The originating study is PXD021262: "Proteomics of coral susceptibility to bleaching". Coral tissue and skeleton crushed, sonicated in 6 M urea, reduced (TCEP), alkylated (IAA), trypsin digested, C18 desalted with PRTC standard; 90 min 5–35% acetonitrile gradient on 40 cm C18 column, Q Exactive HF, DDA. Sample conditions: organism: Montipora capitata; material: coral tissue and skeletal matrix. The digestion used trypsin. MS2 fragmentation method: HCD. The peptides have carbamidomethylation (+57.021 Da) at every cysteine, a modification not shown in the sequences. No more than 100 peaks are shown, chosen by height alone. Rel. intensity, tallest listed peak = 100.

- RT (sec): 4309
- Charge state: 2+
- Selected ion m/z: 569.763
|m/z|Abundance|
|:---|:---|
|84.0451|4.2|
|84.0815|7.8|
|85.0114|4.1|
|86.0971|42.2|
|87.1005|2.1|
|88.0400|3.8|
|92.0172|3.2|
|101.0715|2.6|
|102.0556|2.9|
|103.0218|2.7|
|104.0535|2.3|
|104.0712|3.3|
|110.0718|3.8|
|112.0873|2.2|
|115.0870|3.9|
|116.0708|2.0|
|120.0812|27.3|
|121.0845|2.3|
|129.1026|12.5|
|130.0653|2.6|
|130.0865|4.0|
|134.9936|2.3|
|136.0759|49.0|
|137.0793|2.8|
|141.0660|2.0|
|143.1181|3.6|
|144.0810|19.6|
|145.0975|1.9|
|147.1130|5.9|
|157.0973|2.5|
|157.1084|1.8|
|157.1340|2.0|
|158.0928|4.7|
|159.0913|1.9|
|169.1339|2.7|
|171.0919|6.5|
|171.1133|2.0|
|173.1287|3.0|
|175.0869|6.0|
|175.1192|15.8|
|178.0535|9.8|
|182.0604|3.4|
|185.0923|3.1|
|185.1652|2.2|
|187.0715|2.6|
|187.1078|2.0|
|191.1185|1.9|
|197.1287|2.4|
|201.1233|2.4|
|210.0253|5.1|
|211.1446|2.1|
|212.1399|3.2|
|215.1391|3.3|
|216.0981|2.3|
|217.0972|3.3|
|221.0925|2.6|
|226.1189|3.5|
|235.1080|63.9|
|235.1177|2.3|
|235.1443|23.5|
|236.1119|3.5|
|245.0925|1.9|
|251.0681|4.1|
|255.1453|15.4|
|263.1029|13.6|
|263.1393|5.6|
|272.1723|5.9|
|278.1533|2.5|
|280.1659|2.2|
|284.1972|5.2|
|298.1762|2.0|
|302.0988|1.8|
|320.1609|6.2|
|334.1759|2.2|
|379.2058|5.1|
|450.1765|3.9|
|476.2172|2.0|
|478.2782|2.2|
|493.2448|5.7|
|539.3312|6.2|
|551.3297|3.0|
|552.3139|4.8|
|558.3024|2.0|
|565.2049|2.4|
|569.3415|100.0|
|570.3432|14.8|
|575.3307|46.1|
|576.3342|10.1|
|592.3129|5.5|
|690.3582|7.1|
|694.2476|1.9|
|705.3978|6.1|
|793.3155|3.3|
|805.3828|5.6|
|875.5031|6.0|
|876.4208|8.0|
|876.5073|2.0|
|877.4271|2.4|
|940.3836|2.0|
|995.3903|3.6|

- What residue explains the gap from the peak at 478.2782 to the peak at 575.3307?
  Spacing 97.0525 -> proline (P), residue mass 97.0528.

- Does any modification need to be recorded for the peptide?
  No modifications to list.

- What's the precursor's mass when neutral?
  The m/z less the proton mass (1.00728), all multiplied by 2, is 1137.511 Da.

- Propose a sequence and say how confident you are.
  DFADDPVGFR, probability 0.99

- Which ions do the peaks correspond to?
  175.1192 = y1 | 379.2058 = y3 | 478.2782 = y4 | 575.3307 = y5 | 690.3582 = y6 | 805.3828 = y7 | 876.4208 = y8 | 263.1029 = b2 | 157.1084 = y1-18 | 158.0928 = y1-17 | 558.3024 = y5-17 | 245.0925 = b2-18 | 88.0400 = a1 | 235.1080 = a2 | 302.0988 = ADD internal | 112.0873 = immonium R-17 | 120.0812 = immonium F | 121.0845 = immonium F iso1 | 236.1119 = a2 iso1 | 576.3342 = y5 iso1 | 877.4271 = y8 iso1

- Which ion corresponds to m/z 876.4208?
  Ion y8 is the peak at m/z 876.4208: the last 8 residues (ADDPVGFR), charge 1+.

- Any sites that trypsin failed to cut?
  Zero.

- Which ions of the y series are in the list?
  y1, y3, y4, y5, y6, y7 and y8.